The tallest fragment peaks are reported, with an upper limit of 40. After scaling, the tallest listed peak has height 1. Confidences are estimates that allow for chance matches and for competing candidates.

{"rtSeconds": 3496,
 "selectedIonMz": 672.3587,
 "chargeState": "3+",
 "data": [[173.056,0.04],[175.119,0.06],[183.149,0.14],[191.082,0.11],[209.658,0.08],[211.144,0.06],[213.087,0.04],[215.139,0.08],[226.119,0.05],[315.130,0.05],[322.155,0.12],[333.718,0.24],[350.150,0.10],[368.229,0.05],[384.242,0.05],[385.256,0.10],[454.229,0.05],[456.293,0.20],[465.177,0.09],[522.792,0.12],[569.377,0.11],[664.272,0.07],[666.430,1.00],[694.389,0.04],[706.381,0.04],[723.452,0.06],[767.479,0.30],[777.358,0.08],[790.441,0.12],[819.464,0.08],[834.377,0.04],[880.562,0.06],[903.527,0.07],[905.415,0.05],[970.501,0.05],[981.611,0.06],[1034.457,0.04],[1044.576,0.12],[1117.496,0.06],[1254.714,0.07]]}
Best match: YWDAQLGAETLTPIAPIR (99%)
Mods: none | Molecular formula: C93H143N23O27 | Cleavages seen: 14 of 17 | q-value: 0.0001 | Measured neutral mass: 2014.054 Da
Assignments: 666.430 (y6) | 767.479 (y7) | 333.718 (y6^2) | 456.293 (y4) | 183.149 (internal PI-CO) | 322.155 (a2) | 569.377 (y5) | 350.150 (b2) | 385.256 (y3) | 465.177 (b3) | 777.358 (b6) | 215.139 (internal TL) | 664.272 (b5) | 211.144 (internal PI) | 880.562 (y8) | 981.611 (y9) | 175.119 (y1) | 1117.496 (b10-H2O) | 368.229 (y3-NH3) | 315.130 (internal DAQ) | 905.415 (b8) | 384.242 (y7^2) | 834.377 (b7) | 1034.457 (b9)

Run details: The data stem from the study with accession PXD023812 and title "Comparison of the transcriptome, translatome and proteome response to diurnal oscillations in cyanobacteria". Derived from Synechocystis sp. PCC 6803 substr. GT-I. Digestion: trypsin. Spectra from Q Exactive HF, fragmentation method HCD.